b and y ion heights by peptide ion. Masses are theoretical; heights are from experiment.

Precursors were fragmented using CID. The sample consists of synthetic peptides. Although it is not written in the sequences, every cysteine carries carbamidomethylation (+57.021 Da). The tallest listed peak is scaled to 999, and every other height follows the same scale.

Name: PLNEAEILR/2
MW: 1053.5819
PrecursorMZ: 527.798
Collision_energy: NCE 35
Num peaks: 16
175.119 40 y1
211.144 152 b2
288.203 54 y2
325.187 101 b3
401.287 103 y3
422.730 11 y7^2+
454.230 123 b4
479.272 26 y8^2+
530.330 1 y4
601.367 282 y5
654.309 45 b6
730.409 191 y6
767.393 30 b7
844.452 999 y7
880.477 34 b8
957.536 114 y8

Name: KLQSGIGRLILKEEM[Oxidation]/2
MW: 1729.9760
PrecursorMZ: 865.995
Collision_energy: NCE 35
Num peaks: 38
242.186 3 b2
295.096 10 y2
370.245 11 b3
424.138 15 y3
446.246 3 y7^2+
457.277 10 b4
477.298 7 b9^2+
514.298 16 b5
533.840 45 b10^2+
552.233 152 y4
590.382 83 b11^2+
609.350 12 y10^2+
627.382 57 b6
637.860 12 y11^2+
654.430 264 b12^2+
665.317 217 y5
681.376 28 y12^2+
684.404 21 b7
718.951 401 b13^2+
745.406 101 y13^2+
778.401 55 y6
783.472 999 b14^2+
801.948 222 y14^2+
840.505 49 b8
891.486 23 y7
953.589 64 b9
1047.587 15 y8
1066.673 385 b10
1104.608 94 y9
1179.757 343 b11
1217.692 21 y10
1274.714 39 y11
1307.852 282 b12
1361.746 53 y12
1436.895 62 b13
1489.804 12 y13
1565.937 11 b14
1602.888 6 y14

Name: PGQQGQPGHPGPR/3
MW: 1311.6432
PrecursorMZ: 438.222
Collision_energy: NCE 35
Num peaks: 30
155.081 32 b2
165.100 1 y3^2+
175.119 8 y1
213.627 62 y4^2+
272.172 17 y2
282.156 93 y5^2+
283.140 153 b3
329.193 40 y3
359.193 568 y7^2+
411.199 122 b4
423.222 25 y8^2+
426.246 999 y4
444.210 14 b9^2+
451.733 173 y9^2+
468.220 27 b5
492.736 12 b10^2+
515.763 106 y10^2+
521.247 17 b11^2+
563.305 61 y5
569.773 4 b12^2+
596.279 165 b6
608.302 463 y12^2+
620.326 34 y6
693.331 9 b7
717.379 215 y7
750.353 98 b8
845.438 4 y8
887.412 23 b9
902.459 5 y9
1030.518 2 y10

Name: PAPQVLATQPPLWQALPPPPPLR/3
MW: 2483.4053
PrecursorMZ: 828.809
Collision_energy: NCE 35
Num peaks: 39
241.658 7 y4^2+
266.150 1 b3
288.203 2 y2
290.184 18 y5^2+
338.711 33 y6^2+
385.256 21 y3
387.237 359 y7^2+
394.208 9 b4
479.298 6 y9^2+
482.309 41 y4
493.277 20 b5
543.327 16 y10^2+
579.361 66 y5
606.361 62 b6
636.367 13 y11^2+
676.414 102 y6
677.398 79 b7
741.435 22 y13^2+
773.467 999 y7
778.446 93 b8
789.961 934 y14^2+
853.991 30 y15^2+
886.551 58 y8
906.504 798 b9
940.033 25 y17^2+
957.588 42 y9
996.575 90 y18^2+
1003.557 23 b10
1085.647 30 y10
1100.610 13 b11
1158.665 12 y21^2+
1213.694 29 b12
1271.726 7 y11
1384.810 1 y12
1399.773 17 b13
1481.863 5 y13
1578.916 1 y14
1598.869 7 b15
1711.953 114 b16

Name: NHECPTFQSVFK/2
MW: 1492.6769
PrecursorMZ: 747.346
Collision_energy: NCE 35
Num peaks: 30
252.109 134 b2
294.181 56 y2
370.145 1 b6^2+
378.208 1 y6^2+
381.152 120 b3
393.250 15 y3
477.258 9 y8^2+
480.282 56 y4
507.709 16 b8^2+
541.182 128 b4
551.225 14 b9^2+
557.273 2 y9^2+
600.759 4 b10^2+
608.340 34 y5
621.795 3 y10^2+
638.235 12 b5
674.293 14 b11^2+
690.324 242 y11^2+
739.283 999 b6
755.409 20 y6
856.456 25 y7
886.351 34 b7
953.509 504 y8
1014.410 52 b8
1101.442 26 b9
1113.540 487 y9
1200.510 87 b10
1242.582 460 y10
1347.579 47 b11
1379.641 1 y11

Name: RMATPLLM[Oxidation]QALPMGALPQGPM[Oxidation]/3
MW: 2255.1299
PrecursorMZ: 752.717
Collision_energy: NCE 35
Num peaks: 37
263.106 158 y2
279.147 17 b5^2+
288.149 3 b2
320.127 54 y3
359.186 10 b3
392.231 38 b7^2+
448.186 12 y4
460.234 19 b4
465.749 54 b8^2+
529.778 84 b9^2+
545.239 334 y5
557.286 174 b5
565.296 489 b10^2+
621.839 601 b11^2+
658.323 114 y6
670.365 396 b12^2+
670.370 396 b6
729.360 187 y7
764.396 17 b14^2+
783.455 23 b7
786.381 86 y8
799.914 177 b15^2+
856.456 742 b16^2+
904.983 90 b17^2+
917.422 128 y9
930.490 93 b8
969.012 181 b18^2+
997.523 368 b19^2+
1014.475 692 y10
1046.049 68 b20^2+
1058.549 17 b9
1127.559 61 y11
1129.586 31 b10
1198.596 52 y12
1242.670 176 b11
1326.654 27 y13
1339.723 999 b12

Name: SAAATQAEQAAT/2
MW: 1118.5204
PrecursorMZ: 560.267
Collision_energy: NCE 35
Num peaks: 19
159.076 8 b2
191.103 44 y2
230.114 160 b3
262.140 81 y3
301.151 347 b4
390.198 364 y4
402.198 257 b5
519.241 319 y5
530.257 999 b6
590.278 315 y6
601.294 336 b7
718.337 212 y7
730.337 407 b8
819.384 279 y8
858.395 641 b9
890.421 148 y9
929.432 636 b10
961.458 23 y10
1000.469 572 b11

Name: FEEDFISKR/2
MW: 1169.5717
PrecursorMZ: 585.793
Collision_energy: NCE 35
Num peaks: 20
175.119 54 y1
252.169 5 y4^2+
277.118 505 b2
303.214 61 y2
325.703 67 y5^2+
383.216 33 y6^2+
390.246 515 y3
406.161 110 b3
447.738 643 y7^2+
503.330 687 y4
512.259 309 y8^2+
521.188 253 b4
650.398 648 y5
668.256 84 b5
765.425 561 y6
781.340 67 b6
868.372 17 b7
894.468 999 y7
996.467 24 b8
1023.511 71 y8